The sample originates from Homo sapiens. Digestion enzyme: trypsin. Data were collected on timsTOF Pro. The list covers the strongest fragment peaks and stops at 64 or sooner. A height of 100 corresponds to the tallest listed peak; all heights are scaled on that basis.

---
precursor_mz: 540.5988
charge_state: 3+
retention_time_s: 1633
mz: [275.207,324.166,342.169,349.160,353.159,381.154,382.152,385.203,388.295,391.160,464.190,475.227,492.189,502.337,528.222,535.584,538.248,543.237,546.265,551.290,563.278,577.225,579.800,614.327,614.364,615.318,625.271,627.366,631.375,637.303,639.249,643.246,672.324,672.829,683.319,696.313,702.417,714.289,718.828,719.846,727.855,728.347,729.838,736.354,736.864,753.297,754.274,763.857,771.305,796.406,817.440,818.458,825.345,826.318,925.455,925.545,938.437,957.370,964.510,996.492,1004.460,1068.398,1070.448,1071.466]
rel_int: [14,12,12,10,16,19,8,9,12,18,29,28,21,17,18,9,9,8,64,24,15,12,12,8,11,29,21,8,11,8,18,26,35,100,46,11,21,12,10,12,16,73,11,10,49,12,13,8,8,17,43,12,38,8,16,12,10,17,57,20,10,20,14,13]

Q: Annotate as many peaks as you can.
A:
- 275.207: y2
- 388.295: y3
- 502.337: y4
- 631.375: y5
- 702.417: y6
- 817.440: y7
- 964.510: y8
- 551.290: y9^2
- 579.800: y10^2
- 615.318: y11^2
- 672.829: y12^2
- 736.864: y13^2
- 391.160: b3
- 727.855: y13-H2O^2
- 639.249: b6-NH3
- 728.347: b13-H2O^2
- 381.154: int. DAGH

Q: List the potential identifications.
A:
  FQDAGHFDAENIKK, 0.99

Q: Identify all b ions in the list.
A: b3.

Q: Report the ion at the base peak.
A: m/z 672.829, ion y12^2, the last 12 residues (DAGHFDAENIKK), charge 2+.